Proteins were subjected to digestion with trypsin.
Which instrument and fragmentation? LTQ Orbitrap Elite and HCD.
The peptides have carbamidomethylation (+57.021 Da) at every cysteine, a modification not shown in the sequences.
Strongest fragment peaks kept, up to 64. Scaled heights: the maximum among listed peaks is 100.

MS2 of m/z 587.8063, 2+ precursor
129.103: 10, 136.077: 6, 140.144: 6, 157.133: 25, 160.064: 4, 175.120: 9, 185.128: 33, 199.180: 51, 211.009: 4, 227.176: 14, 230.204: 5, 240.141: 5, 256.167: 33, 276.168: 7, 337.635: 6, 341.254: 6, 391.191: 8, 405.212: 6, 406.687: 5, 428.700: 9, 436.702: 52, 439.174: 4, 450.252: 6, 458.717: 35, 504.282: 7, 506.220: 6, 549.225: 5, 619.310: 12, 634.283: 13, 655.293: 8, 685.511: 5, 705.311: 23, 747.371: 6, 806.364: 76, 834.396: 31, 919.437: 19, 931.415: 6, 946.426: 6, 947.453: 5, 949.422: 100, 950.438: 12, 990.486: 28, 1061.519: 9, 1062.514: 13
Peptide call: LAAITAQDSER
Chance of being right: 99%
Chemical formula: C48H83N15O19
Calculated monoisotopic mass: 1173.5990 Da
Explained intensity: 38%
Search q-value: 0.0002
Neutral mass: 1173.598 Da
Order not fixed by the main ion series: S9-E10
Fragment assignments: y1 175.12; y3 391.19; y4 506.22; y5 634.28; y6 705.31; y7 806.36; y8 919.44; y9 990.49; y10 1061.52; b2 185.13; b3 256.17; a2 157.13